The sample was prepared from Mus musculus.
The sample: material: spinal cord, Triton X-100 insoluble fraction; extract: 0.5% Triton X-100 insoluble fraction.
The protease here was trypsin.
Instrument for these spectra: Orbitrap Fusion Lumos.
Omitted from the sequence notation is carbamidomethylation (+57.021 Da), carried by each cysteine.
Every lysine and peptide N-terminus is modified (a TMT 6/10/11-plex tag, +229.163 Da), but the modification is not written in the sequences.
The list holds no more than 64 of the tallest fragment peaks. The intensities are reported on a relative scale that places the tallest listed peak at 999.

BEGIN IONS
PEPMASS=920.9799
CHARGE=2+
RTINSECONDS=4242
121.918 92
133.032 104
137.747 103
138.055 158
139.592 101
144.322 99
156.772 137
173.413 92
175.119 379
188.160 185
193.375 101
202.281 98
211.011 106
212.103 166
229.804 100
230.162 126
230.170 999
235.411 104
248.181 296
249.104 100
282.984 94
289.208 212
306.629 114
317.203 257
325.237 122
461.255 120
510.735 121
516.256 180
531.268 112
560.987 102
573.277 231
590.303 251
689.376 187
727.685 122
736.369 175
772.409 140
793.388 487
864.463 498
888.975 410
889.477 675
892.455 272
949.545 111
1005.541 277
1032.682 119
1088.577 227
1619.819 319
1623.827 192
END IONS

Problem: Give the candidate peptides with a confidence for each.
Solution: SSGTSSGVLM[Oxidation]VGPNFR - high

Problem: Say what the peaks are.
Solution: 175.119: y1, 230.170: intact tag, 289.208: a1, 317.203: b1, 461.255: b3, 516.256: y4-NH3, 573.277: y5-NH3, 590.303: y5, 689.376: y6, 736.369: b6, 772.409: y7-CH4SO, 793.388: b7, 864.463: a8, 888.975: p-CH4SO^2, 889.477: p-CH4SO^2 iso1, 892.455: b8, 1005.541: b9, 1088.577: b10-CH4SO